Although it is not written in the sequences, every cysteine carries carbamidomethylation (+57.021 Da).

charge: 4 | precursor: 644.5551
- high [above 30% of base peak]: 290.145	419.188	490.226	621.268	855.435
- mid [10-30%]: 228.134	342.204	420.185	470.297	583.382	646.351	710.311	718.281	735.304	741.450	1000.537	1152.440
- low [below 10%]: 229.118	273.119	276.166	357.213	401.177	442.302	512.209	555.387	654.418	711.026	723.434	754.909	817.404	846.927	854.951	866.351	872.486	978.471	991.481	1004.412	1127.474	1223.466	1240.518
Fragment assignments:
y2 +DR 290.145
y3 +E 419.188
y4 +A 490.226
y5 +M 621.268
y6 +N 735.304
y7 +M 866.351
b3 +KLD 357.213
b4 +L 470.297
b5 +I 583.382
b6 +A 654.418
b7 +S 741.450
b8 +M 872.486
b16++ 855.435
y2-NH3 273.119
y3-H2O 401.177
y6-NH3 718.281
y10-NH3 1152.440
y11-NH3 1223.466
b7-H2O 723.434
a4 442.302
a5 555.387
int(LD) 229.118
int(LDL) 342.204
Interpretation: KLDLIASMQPTHATSDMNMAEDR [0.99]
Elemental formula: C105H175N31O38S3; Monoisotopic mass: 2574.1876 Da; Precursor mass error: +1.4 ppm; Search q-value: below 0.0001; Observed mass: 2574.191 Da

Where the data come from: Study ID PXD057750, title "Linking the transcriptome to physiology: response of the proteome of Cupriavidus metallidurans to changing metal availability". The sample derives from Cupriavidus metallidurans CH34. Experimental condition: medium: Tris-buffered mineral salt medium with sodium gluconate. Proteolysis was carried out with trypsin. The mass spectrometer used was Orbitrap Exploris 480, with HCD as the fragmentation method.